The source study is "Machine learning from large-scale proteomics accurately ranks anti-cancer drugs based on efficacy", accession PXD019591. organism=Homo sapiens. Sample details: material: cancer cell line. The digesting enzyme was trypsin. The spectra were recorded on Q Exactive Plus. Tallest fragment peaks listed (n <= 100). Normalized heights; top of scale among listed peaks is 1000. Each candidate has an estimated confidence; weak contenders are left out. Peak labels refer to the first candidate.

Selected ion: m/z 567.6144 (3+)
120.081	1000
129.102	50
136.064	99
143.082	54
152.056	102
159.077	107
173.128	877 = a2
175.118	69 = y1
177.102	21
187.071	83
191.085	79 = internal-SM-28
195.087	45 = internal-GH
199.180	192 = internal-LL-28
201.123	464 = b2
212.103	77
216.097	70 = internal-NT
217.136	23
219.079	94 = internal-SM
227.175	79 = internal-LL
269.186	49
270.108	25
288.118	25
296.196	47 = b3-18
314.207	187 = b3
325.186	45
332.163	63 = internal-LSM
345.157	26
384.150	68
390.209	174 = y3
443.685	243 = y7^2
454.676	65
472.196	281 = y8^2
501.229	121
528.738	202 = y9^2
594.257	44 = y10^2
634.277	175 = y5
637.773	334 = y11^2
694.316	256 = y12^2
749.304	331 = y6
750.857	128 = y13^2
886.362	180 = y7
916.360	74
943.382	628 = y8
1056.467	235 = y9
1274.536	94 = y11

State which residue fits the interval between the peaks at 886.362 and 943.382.
The distance between the peaks is 57.020, which fits the residue mass of glycine (G), 57.021.

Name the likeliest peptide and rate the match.
SLLLSMLGHDEDNTR (confidence 0.99)

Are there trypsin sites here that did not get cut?
There are none.

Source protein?
Stalled ribosome sensor GCN1 (GCN1, Q92616), residues 2429 to 2443.

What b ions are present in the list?
b2 and b3.